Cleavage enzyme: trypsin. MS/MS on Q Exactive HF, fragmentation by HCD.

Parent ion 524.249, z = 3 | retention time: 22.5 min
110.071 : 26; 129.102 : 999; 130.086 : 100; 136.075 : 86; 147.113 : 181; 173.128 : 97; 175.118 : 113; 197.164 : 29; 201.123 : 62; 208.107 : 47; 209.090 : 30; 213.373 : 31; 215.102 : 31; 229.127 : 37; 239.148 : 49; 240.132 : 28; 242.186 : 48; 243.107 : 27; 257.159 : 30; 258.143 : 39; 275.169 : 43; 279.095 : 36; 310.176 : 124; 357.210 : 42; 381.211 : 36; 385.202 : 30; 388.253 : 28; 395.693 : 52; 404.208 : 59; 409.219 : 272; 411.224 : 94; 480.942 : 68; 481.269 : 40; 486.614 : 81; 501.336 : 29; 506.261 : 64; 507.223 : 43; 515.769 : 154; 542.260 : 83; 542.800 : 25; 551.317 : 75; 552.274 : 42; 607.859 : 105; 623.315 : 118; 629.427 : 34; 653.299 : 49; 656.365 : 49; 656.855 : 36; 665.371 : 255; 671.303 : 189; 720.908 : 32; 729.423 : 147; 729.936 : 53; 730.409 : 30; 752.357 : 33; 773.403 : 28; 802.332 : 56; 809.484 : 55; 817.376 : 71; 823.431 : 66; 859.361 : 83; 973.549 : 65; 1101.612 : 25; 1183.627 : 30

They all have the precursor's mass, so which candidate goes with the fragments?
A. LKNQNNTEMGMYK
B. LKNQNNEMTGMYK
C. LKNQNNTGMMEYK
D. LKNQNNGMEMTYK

Answer: D (LKNQNNGMEMTYK). Number of matched b and y ions: 4 for A, 4 for B, 4 for C and 9 for D.

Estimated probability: 99%
Explained peaks: 147.113 y1 +K | 310.176 y2 +Y | 411.224 y3 +T | 542.260 y4 +M | 671.303 y5 +E | 802.332 y6 +M | 859.361 y7 +G | 242.186 b2 +LK | 385.202 b7²⁺ | 129.102 y1-H2O | 130.086 y1-NH3 | 653.299 y5-H2O | 752.357 b7-NH3 | 136.075 imm(Y)